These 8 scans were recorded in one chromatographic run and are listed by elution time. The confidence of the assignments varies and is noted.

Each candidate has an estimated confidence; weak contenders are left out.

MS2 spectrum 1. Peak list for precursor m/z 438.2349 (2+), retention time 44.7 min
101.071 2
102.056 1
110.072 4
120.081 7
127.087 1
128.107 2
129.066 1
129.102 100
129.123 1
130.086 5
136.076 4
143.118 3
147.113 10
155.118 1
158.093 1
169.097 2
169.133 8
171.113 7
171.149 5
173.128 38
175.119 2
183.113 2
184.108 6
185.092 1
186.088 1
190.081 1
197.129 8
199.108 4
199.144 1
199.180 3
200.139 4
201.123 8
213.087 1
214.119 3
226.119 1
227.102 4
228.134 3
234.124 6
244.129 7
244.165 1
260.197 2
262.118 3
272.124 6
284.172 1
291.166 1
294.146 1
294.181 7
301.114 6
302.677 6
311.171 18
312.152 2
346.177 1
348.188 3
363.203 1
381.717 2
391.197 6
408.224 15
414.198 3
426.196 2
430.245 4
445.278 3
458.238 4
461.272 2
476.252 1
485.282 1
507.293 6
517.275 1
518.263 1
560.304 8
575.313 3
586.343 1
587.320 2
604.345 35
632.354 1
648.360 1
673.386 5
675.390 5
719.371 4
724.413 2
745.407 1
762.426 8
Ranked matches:
* (+57.02)-VDPVNFK (good)
Explained intensity: 59%
Matched peaks: 120.081 immonium F | 129.102 a(1) | 130.086 y(1)-17 | 147.113 y(1) | 169.133 internal PV-28 | 185.092 internal DP-28 | 197.129 internal PV | 213.087 internal DP | 214.119 internal VN | 234.124 internal NF-28 | 244.129 a(2) | 262.118 internal NF | 272.124 b(2) | 294.181 y(2) | 302.677 y(5)^2 | 311.171 internal PVN | 391.197 y(3)-17 | 408.224 y(3) | 426.196 internal DPVN | 458.238 internal PVNF | 507.293 y(4) | 587.320 y(5)-17 | 604.345 y(5) | 719.371 y(6)

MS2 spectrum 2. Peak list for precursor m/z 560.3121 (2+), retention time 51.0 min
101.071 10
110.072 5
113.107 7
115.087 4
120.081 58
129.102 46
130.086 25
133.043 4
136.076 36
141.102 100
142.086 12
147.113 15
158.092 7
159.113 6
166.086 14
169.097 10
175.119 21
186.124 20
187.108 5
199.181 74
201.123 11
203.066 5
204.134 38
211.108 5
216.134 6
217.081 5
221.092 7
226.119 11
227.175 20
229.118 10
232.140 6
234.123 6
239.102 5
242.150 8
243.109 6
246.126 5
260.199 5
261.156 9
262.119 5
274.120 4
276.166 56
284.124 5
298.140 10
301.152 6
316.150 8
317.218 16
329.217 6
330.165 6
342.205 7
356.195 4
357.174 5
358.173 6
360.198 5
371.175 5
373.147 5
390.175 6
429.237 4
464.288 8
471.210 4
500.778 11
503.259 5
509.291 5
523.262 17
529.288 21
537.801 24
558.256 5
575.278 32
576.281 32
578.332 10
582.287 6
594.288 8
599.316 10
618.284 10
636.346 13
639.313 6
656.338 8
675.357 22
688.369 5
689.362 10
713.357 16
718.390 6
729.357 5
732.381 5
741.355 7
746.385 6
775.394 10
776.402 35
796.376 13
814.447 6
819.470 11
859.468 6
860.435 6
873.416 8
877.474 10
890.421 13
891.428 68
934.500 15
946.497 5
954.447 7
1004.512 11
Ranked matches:
* FQNLGKDGLK (tentative)
* GKGLGFSIAGGR (speculative)
Different peptides fit this precursor.
Matched peaks, assuming the first: 101.071 immonium Q | 120.081 immonium F | 129.102 y(1)-18 | 130.086 y(1)-17 | 147.113 y(1) | 260.199 y(2) | 317.218 y(3) | 373.147 b(3)-17 | 390.175 b(3) | 503.259 b(4) | 688.369 b(6) | 860.435 b(8)

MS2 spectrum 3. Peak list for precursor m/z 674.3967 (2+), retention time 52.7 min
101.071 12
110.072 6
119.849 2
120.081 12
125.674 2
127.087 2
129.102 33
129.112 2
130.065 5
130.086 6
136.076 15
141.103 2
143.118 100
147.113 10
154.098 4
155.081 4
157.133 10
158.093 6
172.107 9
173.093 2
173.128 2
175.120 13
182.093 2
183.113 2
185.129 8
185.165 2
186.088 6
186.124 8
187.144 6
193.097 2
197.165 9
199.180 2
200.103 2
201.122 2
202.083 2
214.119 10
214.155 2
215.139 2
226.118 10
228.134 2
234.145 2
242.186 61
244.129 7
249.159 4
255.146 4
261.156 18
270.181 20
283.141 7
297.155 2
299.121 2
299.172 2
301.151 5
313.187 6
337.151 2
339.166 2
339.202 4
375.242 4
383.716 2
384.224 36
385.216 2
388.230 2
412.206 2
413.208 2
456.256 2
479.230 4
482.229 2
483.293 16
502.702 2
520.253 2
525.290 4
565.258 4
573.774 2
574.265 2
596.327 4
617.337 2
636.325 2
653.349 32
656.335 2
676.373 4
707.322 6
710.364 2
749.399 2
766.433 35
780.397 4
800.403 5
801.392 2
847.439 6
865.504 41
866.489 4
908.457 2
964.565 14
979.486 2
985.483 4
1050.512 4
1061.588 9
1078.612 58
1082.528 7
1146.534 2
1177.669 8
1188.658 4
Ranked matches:
* (+57.02)-LVNVVLGAHNVR (fair)
Matched peaks: 110.072 immonium H | 143.118 a(1) | 158.093 y(1)-17 | 175.120 y(1) | 186.124 internal VN-28 | 214.119 internal VN | 242.186 a(2) | 270.181 b(2) | 313.187 internal VNV | 383.716 y(7)^2 | 384.224 b(3) | 388.230 y(3) | 483.293 b(4) | 525.290 y(4) | 596.327 y(5) | 636.325 y(6)-17 | 653.349 y(6) | 749.399 y(7)-17 | 766.433 y(7) | 865.504 y(8) | 964.565 y(9) | 1061.588 y(10)-17 | 1078.612 y(10)

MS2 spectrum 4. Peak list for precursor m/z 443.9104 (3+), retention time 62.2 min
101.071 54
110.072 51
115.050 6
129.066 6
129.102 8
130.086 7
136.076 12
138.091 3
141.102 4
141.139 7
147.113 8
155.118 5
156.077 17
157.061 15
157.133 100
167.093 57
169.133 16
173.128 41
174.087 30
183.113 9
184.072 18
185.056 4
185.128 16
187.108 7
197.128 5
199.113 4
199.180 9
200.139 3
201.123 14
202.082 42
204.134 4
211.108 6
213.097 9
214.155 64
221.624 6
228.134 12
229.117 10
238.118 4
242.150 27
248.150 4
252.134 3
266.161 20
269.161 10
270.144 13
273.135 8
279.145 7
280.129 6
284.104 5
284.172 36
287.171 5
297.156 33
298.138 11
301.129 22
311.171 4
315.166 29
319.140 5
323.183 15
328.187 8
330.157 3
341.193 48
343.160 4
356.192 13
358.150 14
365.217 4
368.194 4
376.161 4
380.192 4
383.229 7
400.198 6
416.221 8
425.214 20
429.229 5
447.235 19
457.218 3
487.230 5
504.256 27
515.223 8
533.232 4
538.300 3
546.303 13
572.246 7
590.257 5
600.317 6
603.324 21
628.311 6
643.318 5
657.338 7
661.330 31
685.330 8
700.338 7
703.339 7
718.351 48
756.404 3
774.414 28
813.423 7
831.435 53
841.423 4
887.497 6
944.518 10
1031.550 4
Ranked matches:
* ALNSIIDVYH(+57.02)K (tentative)
* (+57.02)-ALNSIIDVYHK (speculative)
* ALNSIID(+57.02)VYHK (speculative)
Localization is not certain.
Matched peaks, assuming the first: 110.072 immonium H | 129.102 y(1)-18 | 130.086 y(1)-17 | 136.076 immonium Y | 147.113 y(1) | 157.133 a(2) | 185.128 b(2) | 297.156 internal LNS-18 | 315.166 internal LNS | 323.183 y(2)-18 | 328.187 internal IDV | 341.193 y(2) | 368.194 b(4)-18 | 416.221 y(6)^2 | 457.218 internal VYH(+57.02) | 487.230 y(3)-17 | 504.256 y(3) | 572.246 internal DVYH(+57.02) | 603.324 y(4) | 700.338 y(5)-18 | 718.351 y(5) | 813.423 y(6)-18 | 831.435 y(6) | 944.518 y(7) | 1031.550 y(8)

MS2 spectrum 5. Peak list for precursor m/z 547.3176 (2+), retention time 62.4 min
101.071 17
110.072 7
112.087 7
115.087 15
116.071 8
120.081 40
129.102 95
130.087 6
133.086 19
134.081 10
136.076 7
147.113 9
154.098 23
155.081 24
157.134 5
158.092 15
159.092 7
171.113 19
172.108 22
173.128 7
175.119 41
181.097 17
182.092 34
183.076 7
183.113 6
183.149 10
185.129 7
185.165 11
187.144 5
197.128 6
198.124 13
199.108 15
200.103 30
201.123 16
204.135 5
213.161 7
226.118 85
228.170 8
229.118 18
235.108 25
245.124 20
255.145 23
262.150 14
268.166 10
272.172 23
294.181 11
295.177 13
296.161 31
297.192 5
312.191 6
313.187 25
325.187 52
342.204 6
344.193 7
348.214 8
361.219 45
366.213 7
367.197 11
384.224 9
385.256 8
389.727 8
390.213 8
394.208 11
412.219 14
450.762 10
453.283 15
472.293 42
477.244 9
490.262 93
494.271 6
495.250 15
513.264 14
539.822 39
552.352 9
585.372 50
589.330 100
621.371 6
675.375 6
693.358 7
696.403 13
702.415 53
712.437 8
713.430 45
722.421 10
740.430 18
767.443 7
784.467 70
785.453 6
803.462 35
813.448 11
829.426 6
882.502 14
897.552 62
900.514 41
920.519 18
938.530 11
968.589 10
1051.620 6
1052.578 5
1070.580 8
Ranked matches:
* TLTRIM(+15.99)VSR with an M+1 precursor (fair)
Matched peaks: 112.087 immonium R-17 | 158.092 y(1)-17 | 175.119 y(1) | 187.144 a(2) | 197.128 b(2)-18 | 245.124 y(2)-17 | 262.150 y(2) | 344.193 y(3)-17 | 361.219 y(3) | 585.372 b(5)

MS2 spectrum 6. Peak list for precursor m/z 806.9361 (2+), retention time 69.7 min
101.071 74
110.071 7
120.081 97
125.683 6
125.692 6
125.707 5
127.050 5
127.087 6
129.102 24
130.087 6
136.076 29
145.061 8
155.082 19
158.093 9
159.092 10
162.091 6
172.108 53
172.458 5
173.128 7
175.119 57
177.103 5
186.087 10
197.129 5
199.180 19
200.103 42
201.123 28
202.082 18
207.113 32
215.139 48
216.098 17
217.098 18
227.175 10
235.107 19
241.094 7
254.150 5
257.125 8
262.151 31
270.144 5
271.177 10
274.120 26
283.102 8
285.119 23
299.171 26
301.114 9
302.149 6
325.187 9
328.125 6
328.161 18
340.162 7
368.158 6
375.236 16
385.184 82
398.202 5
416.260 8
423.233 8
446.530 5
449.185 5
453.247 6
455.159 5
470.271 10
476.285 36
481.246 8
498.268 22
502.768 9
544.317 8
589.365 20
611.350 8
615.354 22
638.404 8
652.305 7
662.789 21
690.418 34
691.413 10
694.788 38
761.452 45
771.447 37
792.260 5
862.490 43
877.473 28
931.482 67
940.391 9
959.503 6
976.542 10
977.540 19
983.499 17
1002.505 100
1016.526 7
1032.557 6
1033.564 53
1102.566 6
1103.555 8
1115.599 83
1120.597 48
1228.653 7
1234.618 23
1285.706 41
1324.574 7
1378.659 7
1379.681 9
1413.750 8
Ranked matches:
* (+57.02)-AAQGLLAC(+57.02)GVAQGALR (fair)
Matched peaks: 101.071 a(1) | 158.093 y(1)-17 | 172.108 a(2) | 175.119 y(1) | 200.103 b(2) | 257.125 internal AQG | 271.177 y(2)-17 | 299.171 internal QGL | 328.161 b(3) | 368.158 b(4)-17 | 385.184 b(4) | 416.260 y(4) | 470.271 a(5) | 481.246 b(5)-17 | 498.268 b(5) | 544.317 y(5) | 611.350 b(6) | 615.354 y(6) | 771.447 y(8) | 931.482 y(9) | 1002.505 y(10) | 1115.599 y(11) | 1285.706 y(13) | 1413.750 y(14)

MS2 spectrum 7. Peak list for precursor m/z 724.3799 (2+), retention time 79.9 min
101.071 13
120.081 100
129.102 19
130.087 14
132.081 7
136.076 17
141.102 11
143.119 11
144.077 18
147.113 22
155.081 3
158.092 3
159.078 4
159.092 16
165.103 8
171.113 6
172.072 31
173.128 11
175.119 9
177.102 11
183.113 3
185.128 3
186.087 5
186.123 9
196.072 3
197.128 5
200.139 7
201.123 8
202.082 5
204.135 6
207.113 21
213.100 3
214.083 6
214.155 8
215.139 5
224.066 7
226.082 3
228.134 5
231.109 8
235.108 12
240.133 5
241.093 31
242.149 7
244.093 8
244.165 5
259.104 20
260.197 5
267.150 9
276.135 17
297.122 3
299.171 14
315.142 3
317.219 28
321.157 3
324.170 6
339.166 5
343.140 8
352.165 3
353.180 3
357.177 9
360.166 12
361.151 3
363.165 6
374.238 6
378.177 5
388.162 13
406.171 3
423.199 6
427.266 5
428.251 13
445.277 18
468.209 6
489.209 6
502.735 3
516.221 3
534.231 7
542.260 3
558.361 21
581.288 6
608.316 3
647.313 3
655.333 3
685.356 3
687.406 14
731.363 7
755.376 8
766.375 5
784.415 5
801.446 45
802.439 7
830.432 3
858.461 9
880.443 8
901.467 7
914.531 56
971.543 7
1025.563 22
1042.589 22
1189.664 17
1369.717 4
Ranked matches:
* (+57.02)-GGSFQLNELQGLK (fair)
Matched peaks: 101.071 immonium Q | 120.081 immonium F | 129.102 y(1)-18 | 130.087 y(1)-17 | 143.119 internal GL-28 | 144.077 a(2) | 147.113 y(1) | 158.092 internal QG-28 | 171.113 internal GL | 172.072 b(2) | 186.087 internal QG | 200.139 internal LN-28 | 207.113 internal SF-28 | 214.155 internal QL-28 | 226.082 internal NE-18 | 228.134 internal LN | 231.109 a(3) | 235.108 internal SF | 241.093 b(3)-18 | 242.149 internal QL | 244.093 internal NE | 259.104 b(3) | 260.197 y(2) | 276.135 internal FQ | 299.171 internal LQG | 317.219 y(3) | 339.166 internal LNE-18 | 357.177 internal LNE | 363.165 internal SFQ | 378.177 a(4) | 388.162 b(4)-18 | 406.171 b(4) | 427.266 y(4)-18 | 428.251 y(4)-17 | 445.277 y(4) | 516.221 b(5)-18 | 534.231 b(5) | 558.361 y(5) | 647.313 b(6) | 687.406 y(6) | 784.415 y(7)-17 | 801.446 y(7) | 914.531 y(8) | 1025.563 y(9)-17 | 1042.589 y(9) | 1189.664 y(10)

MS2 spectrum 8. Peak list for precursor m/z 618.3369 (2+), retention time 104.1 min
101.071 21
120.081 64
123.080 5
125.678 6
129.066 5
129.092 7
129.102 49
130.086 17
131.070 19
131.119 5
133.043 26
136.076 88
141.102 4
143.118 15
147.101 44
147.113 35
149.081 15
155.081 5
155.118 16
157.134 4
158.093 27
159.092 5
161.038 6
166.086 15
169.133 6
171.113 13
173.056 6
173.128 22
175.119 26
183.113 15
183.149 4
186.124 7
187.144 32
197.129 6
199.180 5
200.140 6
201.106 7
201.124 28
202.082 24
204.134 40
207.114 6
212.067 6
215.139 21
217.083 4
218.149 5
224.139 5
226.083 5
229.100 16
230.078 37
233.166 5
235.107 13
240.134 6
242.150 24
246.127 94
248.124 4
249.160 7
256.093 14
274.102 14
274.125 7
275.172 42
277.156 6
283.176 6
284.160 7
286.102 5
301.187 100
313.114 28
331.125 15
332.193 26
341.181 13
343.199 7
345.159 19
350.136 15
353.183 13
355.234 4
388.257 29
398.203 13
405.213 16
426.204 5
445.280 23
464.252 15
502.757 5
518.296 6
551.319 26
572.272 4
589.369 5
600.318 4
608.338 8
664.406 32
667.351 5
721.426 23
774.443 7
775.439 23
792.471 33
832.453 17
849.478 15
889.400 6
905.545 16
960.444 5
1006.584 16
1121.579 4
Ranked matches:
* (+57.02)-GDTIQLYLGAK (tentative)
* GD(+57.02)TIQLYLGAK (speculative)
Localization is not certain.
Matched peaks, assuming the first: 101.071 immonium Q | 129.102 y(1)-18 | 130.086 y(1)-17 | 136.076 immonium Y | 147.113 y(1) | 200.140 y(2)-18 | 201.124 y(2)-17 | 202.082 a(2) | 212.067 b(2)-18 | 218.149 y(2) | 230.078 b(2) | 242.150 internal LGA | 275.172 y(3) | 313.114 b(3)-18 | 331.125 b(3) | 343.199 internal TIQ | 355.234 internal IQL | 388.257 y(4) | 405.213 internal QLY | 426.204 b(4)-18 | 518.296 internal IQLY | 551.319 y(5) | 572.272 b(5) | 664.406 y(6) | 667.351 b(6)-18 | 775.439 y(7)-17 | 792.471 y(7) | 905.545 y(8) | 1006.584 y(9)

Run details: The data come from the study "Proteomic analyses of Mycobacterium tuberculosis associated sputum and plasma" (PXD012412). The study covers Mycobacterium tuberculosis and Homo sapiens. Proteins digested by filter-aided sample preparation (FASP) with trypsin; shotgun LC-MS/MS on an Ultimate 3000 nano-LC coupled to a Q Exactive mass spectrometer, data-dependent acquisition. Sample conditions: extract: FASP tryptic digest. Digestion was done with trypsin. Spectra from Q Exactive, fragmentation method HCD.